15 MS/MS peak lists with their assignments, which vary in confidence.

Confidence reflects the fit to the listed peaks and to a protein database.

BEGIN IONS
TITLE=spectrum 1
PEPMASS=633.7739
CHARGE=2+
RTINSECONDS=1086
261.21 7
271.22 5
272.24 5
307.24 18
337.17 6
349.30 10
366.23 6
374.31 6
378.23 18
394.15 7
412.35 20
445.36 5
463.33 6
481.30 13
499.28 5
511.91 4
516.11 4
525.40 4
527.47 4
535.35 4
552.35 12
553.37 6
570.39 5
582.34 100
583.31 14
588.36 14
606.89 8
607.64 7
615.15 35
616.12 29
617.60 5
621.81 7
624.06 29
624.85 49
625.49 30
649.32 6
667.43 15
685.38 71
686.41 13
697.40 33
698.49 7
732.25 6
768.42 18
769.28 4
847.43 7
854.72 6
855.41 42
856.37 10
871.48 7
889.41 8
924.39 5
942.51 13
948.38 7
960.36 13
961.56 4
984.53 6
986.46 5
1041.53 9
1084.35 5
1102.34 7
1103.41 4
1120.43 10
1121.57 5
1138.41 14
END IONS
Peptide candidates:
#1 KN(-17.03)GESADGFAC(+57.02)K (moderate)
Labelled peaks: 582.34 (y(5)), 685.38 (b(7)), 624.85 (precursor-H2O^2+), 855.41 (y(8)), 697.40 (y(6)), 412.35 (b(4)), 768.42 (y(7)), 378.23 (y(3)), 307.24 (y(2)), 667.43 (b(7)-H2O), 583.31 (y(5) isotope), 1138.41 (y(11)), 481.30 (b(5)-H2O), 686.41 (b(7) isotope), 960.36 (b(10)), 942.51 (b(10)-H2O), 552.35 (b(6)-H2O), 349.30 (y(6)^2+), 1120.43 (b(11)), 856.37 (y(8) isotope), 1041.53 (y(10)), 889.41 (b(9)), 871.48 (b(9)-H2O), 394.15 (b(4)-H2O), 698.49 (y(6) isotope), 984.53 (y(9)), 570.39 (b(6)), 499.28 (b(5)), 525.40 (y(4)), 769.28 (y(7) isotope)

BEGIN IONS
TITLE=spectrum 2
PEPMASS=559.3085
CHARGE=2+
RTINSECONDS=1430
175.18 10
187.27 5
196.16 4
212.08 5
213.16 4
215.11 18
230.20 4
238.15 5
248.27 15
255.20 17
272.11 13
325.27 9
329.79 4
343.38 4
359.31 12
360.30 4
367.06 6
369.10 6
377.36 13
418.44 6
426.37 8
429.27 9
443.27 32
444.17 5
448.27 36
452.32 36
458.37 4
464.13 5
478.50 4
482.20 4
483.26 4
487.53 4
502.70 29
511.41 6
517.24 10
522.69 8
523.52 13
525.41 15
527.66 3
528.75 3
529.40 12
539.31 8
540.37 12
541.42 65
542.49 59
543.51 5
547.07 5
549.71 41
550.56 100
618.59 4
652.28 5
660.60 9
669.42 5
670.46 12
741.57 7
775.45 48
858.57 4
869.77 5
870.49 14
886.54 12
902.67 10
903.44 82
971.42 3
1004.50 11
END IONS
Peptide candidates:
#1 ITQN(+0.98)VIAETK (very strong)
Labelled peaks: 550.56 (precursor-H2O^2+), 903.44 (y(8)), 775.45 (y(7)), 448.27 (y(4)), 452.32 (y(8)^2+), 502.70 (y(9)^2+), 215.11 (b(2)), 248.27 (y(2)), 870.49 (b(8)), 377.36 (y(3)), 540.37 (b(5)-NH3), 359.31 (y(3)-H2O), 886.54 (y(8)-NH3), 670.46 (b(6)), 1004.50 (y(9)), 325.27 (b(3)-H2O), 660.60 (y(6)), 539.31 (b(5)-H2O), 741.57 (b(7)), 187.27 (a(2)), 652.28 (b(6)-H2O), 230.20 (y(2)-H2O), 343.38 (b(3)), 458.37 (b(4)), 971.42 (b(9))

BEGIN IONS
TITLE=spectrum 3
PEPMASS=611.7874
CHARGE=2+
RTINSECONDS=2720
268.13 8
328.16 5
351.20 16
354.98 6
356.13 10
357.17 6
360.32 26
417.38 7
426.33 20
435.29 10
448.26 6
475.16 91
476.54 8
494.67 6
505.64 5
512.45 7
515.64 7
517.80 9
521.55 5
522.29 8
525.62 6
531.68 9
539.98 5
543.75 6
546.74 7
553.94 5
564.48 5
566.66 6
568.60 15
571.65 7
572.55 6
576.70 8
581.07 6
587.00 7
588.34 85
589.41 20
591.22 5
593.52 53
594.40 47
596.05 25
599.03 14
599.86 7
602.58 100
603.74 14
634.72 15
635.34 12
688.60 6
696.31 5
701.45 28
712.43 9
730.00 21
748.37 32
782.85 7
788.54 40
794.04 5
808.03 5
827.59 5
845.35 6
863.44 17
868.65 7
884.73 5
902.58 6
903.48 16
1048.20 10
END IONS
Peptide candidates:
#1 GDFN(+0.98)SLLDNAR (very strong)
Labelled peaks: 602.58 (precursor-H2O^2+), 475.16 (y(4)), 588.34 (y(5)), 788.54 (y(7)), 748.37 (b(7)), 701.45 (y(6)), 360.32 (y(3)), 589.41 (y(5) isotope), 863.44 (b(8)), 903.48 (y(8)), 351.20 (y(6)^2+), 635.34 (b(6)), 435.29 (b(4)), 522.29 (b(5)), 845.35 (b(8)-H2O)

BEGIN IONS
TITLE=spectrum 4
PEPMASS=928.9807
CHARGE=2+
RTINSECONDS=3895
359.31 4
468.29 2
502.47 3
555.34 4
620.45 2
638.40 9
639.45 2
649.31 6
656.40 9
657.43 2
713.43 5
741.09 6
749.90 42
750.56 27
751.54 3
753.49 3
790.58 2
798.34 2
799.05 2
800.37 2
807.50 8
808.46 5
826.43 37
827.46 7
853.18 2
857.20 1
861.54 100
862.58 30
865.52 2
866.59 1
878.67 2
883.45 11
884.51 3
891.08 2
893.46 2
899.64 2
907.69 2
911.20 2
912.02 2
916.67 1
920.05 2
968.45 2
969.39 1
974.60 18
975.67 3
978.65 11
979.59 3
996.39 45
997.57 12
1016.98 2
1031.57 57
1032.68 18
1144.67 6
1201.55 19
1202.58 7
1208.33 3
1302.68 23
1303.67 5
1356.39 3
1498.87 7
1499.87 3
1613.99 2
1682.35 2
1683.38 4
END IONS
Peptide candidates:
#1 GWDPVTGLGLPDFE(+14.02)ALR (strong)
Labelled peaks: 861.54 (y(7)), 1031.57 (y(9)), 996.39 (b(10)), 749.90 (y(14)^2+), 826.43 (b(8)), 862.58 (y(7) isotope), 1302.68 (y(12)), 1201.55 (y(11)), 974.60 (y(8)), 1032.68 (y(9) isotope), 997.57 (b(10) isotope), 883.45 (b(9)), 978.65 (b(10)-H2O), 638.40 (b(6)-H2O), 656.40 (b(6)), 807.50 (y(15)^2+), 1202.58 (y(11) isotope), 827.46 (b(8) isotope), 1144.67 (y(10)), 649.31 (y(5)), 1303.67 (y(12) isotope), 713.43 (b(7)), 555.34 (b(5)), 359.31 (y(3)), 975.67 (y(8) isotope), 979.59 (b(10)-H2O isotope), 884.51 (b(9) isotope), 502.47 (y(4)), 920.05 (precursor-H2O^2+), 657.43 (b(6) isotope), 639.45 (b(6)-H2O isotope)

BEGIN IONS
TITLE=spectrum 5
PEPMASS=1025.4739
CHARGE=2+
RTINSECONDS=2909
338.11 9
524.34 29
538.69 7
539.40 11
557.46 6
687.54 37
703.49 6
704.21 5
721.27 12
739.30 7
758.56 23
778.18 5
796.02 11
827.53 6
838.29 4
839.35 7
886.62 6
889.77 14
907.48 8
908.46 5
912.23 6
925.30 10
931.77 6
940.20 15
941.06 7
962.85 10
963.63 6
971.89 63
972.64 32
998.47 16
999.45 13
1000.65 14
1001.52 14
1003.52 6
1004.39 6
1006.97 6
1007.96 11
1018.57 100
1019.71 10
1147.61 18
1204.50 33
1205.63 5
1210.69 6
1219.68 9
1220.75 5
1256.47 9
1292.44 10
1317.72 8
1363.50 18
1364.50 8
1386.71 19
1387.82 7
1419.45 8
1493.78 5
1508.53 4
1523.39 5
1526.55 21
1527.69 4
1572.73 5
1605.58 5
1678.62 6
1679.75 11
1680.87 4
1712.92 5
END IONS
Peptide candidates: no confident match

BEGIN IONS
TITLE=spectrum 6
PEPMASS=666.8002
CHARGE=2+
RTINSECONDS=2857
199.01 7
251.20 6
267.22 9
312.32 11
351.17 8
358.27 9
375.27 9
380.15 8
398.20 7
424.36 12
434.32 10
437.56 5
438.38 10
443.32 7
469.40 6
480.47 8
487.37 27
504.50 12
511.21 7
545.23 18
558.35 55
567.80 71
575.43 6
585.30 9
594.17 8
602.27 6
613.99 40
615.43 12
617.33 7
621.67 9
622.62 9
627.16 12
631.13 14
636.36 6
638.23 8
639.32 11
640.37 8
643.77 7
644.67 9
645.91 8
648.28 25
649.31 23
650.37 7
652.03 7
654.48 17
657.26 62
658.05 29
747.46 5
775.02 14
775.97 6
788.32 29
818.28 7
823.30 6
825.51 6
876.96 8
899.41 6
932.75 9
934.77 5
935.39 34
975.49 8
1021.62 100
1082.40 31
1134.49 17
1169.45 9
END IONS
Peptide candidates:
#1 YSFFMVAEGN(-17.03)GK (moderate)
Labelled peaks: 657.26 (y(7)), 558.35 (y(6)), 935.39 (y(9)), 1082.40 (y(10)), 788.32 (y(8)), 487.37 (y(5)), 648.28 (a(5)), 545.23 (b(4)), 639.32 (y(7)-H2O), 585.30 (y(11)^2+), 1169.45 (y(11)), 358.27 (y(4)), 975.49 (b(8)), 380.15 (b(3)-H2O), 398.20 (b(3)), 818.28 (a(7)), 251.20 (b(2))

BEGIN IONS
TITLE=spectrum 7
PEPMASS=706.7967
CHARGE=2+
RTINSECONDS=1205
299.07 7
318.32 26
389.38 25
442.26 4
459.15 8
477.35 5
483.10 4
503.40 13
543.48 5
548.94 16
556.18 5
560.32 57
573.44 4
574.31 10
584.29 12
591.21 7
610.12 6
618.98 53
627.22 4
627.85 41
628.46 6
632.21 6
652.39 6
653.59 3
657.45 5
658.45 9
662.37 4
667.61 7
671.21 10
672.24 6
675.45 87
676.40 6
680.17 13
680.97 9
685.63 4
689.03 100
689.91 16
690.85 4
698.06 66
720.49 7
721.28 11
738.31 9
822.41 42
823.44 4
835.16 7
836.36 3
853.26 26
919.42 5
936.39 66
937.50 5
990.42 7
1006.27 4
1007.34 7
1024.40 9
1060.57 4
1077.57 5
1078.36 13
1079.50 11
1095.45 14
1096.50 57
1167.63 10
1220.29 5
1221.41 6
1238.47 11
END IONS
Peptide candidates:
#1 ASSAC(+57.02)NFDGNAE(+14.02)R (strong)
Labelled peaks: 675.45 (y(6)), 698.06 (precursor-H2O^2+), 936.39 (y(8)), 560.32 (y(5)), 1096.50 (y(9)), 618.98 (y(11)-H2O^2+), 822.41 (y(7)), 627.85 (y(11)^2+), 318.32 (y(2)), 853.26 (b(8)), 389.38 (y(3)), 548.94 (y(9)^2+), 1095.45 (b(11)), 1078.36 (b(11)-NH3 or y(9)-H2O), 503.40 (y(4)), 584.29 (y(10)^2+), 1238.47 (b(12)), 721.28 (b(7)-NH3), 574.31 (b(6)-NH3), 1167.63 (y(10)), 671.21 (y(12)^2+), 658.45 (y(6)-NH3), 738.31 (b(7)), 1024.40 (b(10)), 459.15 (b(5)-H2O), 591.21 (b(6)), 1007.34 (b(10)-NH3), 299.07 (b(4)-H2O), 1221.41 (b(12)-NH3), 676.40 (y(6) isotope), 657.45 (y(6)-H2O), 477.35 (b(5)), 937.50 (y(8) isotope), 919.42 (y(8)-NH3), 1077.57 (b(11)-H2O), 823.44 (y(7) isotope), 1006.27 (b(10)-H2O)

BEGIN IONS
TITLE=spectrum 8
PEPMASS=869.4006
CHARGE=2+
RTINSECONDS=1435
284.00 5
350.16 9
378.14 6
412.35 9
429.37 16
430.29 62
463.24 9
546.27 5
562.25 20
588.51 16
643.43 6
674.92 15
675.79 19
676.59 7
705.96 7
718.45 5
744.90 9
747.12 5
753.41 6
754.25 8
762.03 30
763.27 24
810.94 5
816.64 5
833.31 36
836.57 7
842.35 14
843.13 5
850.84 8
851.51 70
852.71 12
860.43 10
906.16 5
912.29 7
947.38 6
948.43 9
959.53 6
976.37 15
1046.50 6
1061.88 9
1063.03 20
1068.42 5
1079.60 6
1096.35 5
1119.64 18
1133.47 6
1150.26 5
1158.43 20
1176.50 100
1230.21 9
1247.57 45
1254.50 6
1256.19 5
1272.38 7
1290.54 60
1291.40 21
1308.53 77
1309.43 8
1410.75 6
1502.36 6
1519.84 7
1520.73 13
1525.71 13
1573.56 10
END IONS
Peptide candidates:
#1 IVDYAGGNDASSGTPN(+0.98)AK (strong)
Labelled peaks: 1176.50 (y(13)), 1308.53 (b(14)), 430.29 (y(4)), 1290.54 (b(14)-H2O), 1247.57 (y(14)), 833.31 (y(9)), 762.03 (y(8)), 1291.40 (b(14)-H2O isotope), 1158.43 (y(13)-H2O), 562.25 (b(5)), 1119.64 (y(12)), 588.51 (y(6) or y(13)^2+), 976.37 (b(10)), 1520.73 (b(16)), 1525.71 (y(16)), 860.43 (precursor-H2O^2+), 1573.56 (b(17)-H2O), 463.24 (a(4)), 948.43 (y(10)), 412.35 (y(4)-H2O), 1309.43 (b(14) isotope), 705.96 (y(15)^2+), 1410.75 (y(15)), 959.53 (b(10)-NH3), 1046.50 (b(11)-NH3), 1133.47 (b(12)-NH3)

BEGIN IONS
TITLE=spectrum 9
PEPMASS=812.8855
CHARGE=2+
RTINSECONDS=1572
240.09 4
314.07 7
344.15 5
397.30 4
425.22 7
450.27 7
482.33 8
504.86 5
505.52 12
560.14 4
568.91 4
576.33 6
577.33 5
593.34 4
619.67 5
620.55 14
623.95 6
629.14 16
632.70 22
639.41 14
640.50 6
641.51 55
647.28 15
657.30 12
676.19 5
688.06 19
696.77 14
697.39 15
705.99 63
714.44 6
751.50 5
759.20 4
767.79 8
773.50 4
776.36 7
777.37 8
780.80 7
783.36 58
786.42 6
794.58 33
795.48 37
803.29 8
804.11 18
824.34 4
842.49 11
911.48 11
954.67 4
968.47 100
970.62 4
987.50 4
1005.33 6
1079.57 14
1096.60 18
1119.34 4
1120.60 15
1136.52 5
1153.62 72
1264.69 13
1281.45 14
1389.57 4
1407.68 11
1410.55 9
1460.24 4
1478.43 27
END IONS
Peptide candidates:
#1 TLEQGQGQYDC(+71.04)LAK (moderate)
Labelled peaks: 968.47 (y(8)), 1153.62 (y(10)), 705.99 (y(12)^2+), 783.36 (y(6)), 641.51 (y(11)^2+), 1096.60 (y(9)), 804.11 (precursor-H2O^2+), 697.39 (b(7)-NH3), 1120.60 (b(10)), 1281.45 (y(11)), 639.41 (b(6)-H2O), 620.55 (y(5)), 1079.57 (y(9)-NH3), 1264.69 (y(11)-NH3), 505.52 (y(4)), 657.30 (b(6)), 1407.68 (b(12)), 842.49 (b(8)), 911.48 (y(7)), 1410.55 (y(12)), 1005.33 (b(9)), 714.44 (b(7)), 344.15 (b(3)), 1136.52 (y(10)-NH3), 824.34 (b(8)-H2O), 987.50 (b(9)-H2O), 1389.57 (b(12)-H2O)

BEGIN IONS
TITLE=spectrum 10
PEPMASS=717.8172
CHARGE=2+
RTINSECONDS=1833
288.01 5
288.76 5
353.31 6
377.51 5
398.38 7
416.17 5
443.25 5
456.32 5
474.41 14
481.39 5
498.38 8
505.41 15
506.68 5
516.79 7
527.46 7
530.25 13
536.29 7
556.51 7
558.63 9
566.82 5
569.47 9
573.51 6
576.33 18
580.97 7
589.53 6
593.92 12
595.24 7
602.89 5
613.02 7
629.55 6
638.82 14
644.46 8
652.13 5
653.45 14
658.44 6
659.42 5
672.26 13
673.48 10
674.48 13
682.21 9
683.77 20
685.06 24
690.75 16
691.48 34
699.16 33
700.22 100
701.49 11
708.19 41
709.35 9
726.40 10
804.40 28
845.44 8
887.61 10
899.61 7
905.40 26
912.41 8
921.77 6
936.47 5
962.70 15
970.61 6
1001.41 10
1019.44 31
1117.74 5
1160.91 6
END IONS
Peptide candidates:
#1 DN(+0.98)GGAGGTIDAGC(+57.02)LR (strong)
Labelled peaks: 691.48 (y(6)), 1019.44 (y(10)), 804.40 (y(7)), 905.40 (y(8)), 576.33 (y(5)), 962.70 (y(9)), 505.41 (y(4)), 530.25 (b(7)), 674.48 (y(6)-NH3), 726.40 (b(9)-H2O), 912.41 (b(11)-H2O), 416.17 (b(5)), 602.89 (y(13)^2+), 456.32 (b(6)-NH3)

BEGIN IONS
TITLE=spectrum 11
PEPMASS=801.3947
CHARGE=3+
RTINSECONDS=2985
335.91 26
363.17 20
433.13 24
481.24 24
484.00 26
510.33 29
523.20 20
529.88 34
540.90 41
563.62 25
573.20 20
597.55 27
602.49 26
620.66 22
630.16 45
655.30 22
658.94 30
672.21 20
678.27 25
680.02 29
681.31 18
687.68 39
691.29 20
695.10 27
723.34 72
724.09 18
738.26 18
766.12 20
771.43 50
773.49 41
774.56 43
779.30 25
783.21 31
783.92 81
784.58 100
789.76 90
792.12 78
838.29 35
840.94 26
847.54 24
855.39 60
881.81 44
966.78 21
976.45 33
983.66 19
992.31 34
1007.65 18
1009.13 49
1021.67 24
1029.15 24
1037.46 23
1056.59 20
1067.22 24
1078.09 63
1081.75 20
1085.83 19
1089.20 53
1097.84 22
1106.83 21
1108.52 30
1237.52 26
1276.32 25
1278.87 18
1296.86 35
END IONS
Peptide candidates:
#1 KPMAVLSQN(+0.98)GVYFQDNVFDTK (strong)
Labelled peaks: 723.34 (y(6)), 1078.09 (b(19)^2+), 855.39 (b(8)), 1089.20 (y(19)^2+), 881.81 (y(15)^2+), 774.56 (y(13)^2+), 838.29 (y(7) or y(14)^2+), 783.21 (b(14)^2+), 1108.52 (b(11)-H2O), 510.33 (y(4)), 563.62 (b(11)^2+), 363.17 (y(3))

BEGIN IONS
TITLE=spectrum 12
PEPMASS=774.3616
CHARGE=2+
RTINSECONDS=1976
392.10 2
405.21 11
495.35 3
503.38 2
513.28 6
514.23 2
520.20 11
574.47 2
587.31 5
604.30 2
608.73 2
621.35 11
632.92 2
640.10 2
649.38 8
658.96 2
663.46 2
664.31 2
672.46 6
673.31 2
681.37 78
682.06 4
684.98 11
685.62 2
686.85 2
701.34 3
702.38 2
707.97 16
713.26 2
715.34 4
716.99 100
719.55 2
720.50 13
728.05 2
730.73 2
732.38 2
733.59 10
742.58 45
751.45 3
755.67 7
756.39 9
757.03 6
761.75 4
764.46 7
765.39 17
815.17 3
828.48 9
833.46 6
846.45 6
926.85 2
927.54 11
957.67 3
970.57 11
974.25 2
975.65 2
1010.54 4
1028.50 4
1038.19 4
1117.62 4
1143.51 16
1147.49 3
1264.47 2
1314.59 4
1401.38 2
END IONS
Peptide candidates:
#1 DAPM(+15.99)FHIVTN(+0.98)GNSK (very strong)
Labelled peaks: 716.99 (y(13)^2+), 681.37 (y(12)^2+), 765.39 (precursor-H2O^2+), 1143.51 (b(10)), 707.97 (y(13)-H2O^2+), 720.50 (y(7)), 520.20 (y(5)), 405.21 (y(4)), 621.35 (y(6)), 970.57 (y(9)), 927.54 (b(8)), 828.48 (b(7)), 833.46 (y(8)), 1314.59 (b(12)), 1028.50 (b(9)), 1010.54 (b(9)-H2O), 715.34 (b(6)), 1117.62 (y(10)), 632.92 (y(11)^2+), 604.30 (y(6)-NH3)

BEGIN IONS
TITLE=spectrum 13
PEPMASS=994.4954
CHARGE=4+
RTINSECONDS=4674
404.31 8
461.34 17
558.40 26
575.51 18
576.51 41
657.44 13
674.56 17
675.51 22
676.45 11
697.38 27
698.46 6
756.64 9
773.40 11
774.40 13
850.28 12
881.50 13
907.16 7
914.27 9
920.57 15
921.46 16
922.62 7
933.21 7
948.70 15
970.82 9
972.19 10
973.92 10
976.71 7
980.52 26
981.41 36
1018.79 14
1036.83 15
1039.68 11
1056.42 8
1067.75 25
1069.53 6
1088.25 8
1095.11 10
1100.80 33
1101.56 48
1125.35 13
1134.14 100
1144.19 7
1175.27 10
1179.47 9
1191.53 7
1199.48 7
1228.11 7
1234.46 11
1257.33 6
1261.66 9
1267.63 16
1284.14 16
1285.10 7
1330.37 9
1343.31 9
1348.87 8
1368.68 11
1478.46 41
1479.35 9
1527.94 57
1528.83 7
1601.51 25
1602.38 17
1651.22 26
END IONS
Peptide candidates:
#1 LKNDILPLEYPYGTASTTGGSTSTVEGSDVFVVN(+0.98)GQTR (moderate)
Labelled peaks: 1527.94 (b(30)^2+), 1478.46 (b(29)^2+), 576.51 (y(5)), 1100.80 (y(22)^2+), 697.38 (b(6)), 558.40 (y(5)-H2O), 1651.22 (b(32)^2+), 1601.51 (b(31)^2+), 675.51 (y(6)), 461.34 (y(4)), 1284.14 (b(25)^2+), 921.46 (y(8)), 1036.83 (b(9)), 774.40 (y(7)), 657.44 (y(6)-H2O), 676.45 (y(6) isotope), 1175.27 (b(23)-H2O^2+), 1261.66 (y(12)-H2O), 404.31 (y(3)), 1348.87 (b(26)^2+), 922.62 (y(8) isotope), 1144.19 (y(23)^2+), 698.46 (b(6) isotope)

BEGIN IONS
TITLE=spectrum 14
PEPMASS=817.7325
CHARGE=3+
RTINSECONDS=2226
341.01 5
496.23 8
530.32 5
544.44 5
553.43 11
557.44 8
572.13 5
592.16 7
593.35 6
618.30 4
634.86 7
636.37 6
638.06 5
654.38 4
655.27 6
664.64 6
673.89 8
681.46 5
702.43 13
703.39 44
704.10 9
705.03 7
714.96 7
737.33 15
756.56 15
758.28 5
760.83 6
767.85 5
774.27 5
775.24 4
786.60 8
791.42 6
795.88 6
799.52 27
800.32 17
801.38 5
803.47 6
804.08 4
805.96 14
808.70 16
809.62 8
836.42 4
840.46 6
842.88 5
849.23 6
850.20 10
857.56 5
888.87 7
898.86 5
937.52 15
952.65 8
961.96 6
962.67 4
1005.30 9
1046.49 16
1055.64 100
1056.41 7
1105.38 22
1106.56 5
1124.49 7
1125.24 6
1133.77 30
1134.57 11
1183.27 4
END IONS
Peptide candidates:
#1 NAGVTSQGLW(+31.99)HYPASITDTATTK (strong)
Labelled peaks: 1055.64 (y(19)^2+), 703.39 (y(13)^2+), 1133.77 (y(21)^2+), 1105.38 (y(20)^2+ or y(11)), 1046.49 (b(10)), 737.33 (y(7)), 937.52 (y(9)), 553.43 (y(11)^2+), 850.20 (y(8)), 1005.30 (y(18)^2+), 673.89 (b(12)^2+), 634.86 (y(12)^2+), 636.37 (y(6)), 530.32 (b(6)), 618.30 (y(6)-H2O)

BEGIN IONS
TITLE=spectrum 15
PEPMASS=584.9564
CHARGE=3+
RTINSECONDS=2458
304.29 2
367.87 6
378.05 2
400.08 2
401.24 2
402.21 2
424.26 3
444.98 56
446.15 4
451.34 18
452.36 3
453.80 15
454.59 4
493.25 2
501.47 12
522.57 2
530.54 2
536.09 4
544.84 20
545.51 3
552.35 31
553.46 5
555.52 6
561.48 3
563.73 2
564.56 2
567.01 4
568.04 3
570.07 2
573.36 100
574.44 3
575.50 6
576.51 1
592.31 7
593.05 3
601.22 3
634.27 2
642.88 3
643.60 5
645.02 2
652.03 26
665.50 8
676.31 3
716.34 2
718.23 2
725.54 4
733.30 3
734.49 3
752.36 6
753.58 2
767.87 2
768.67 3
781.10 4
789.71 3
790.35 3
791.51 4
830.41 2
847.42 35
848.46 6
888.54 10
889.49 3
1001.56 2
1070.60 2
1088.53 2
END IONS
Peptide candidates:
#1 KGFIDN(+0.98)GNPGSITFER (strong)
Labelled peaks: 444.98 (y(8)-H2O^2+), 847.42 (b(8)), 552.35 (y(4)), 652.03 (b(13)^2+), 544.84 (b(11)^2+), 451.34 (y(3)), 453.80 (y(8)^2+), 501.47 (b(10)^2+), 888.54 (y(8)-H2O), 665.50 (y(5)), 752.36 (y(6)), 848.46 (b(8) isotope), 553.46 (y(4) isotope), 791.51 (y(7)-H2O), 725.54 (b(14)^2+), 561.48 (b(5)), 889.49 (y(8)-H2O isotope), 733.30 (b(7)), 676.31 (b(6)), 452.36 (y(3) isotope), 424.26 (b(8)^2+), 304.29 (y(2)), 1088.53 (b(11)), 1001.56 (b(10))

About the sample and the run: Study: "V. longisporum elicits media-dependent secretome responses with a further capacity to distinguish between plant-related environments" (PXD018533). Derived from Verticillium longisporum. The sample: strain: Vl43; material: culture supernatant (exoproteome); medium: simulated xylem medium; time: 4 days in test medium after 4 days pre-culture. Protease: trypsin. Run on LTQ Orbitrap Velos, fragmented with CID. MS2 resolution: low (0.5 m/z tolerance).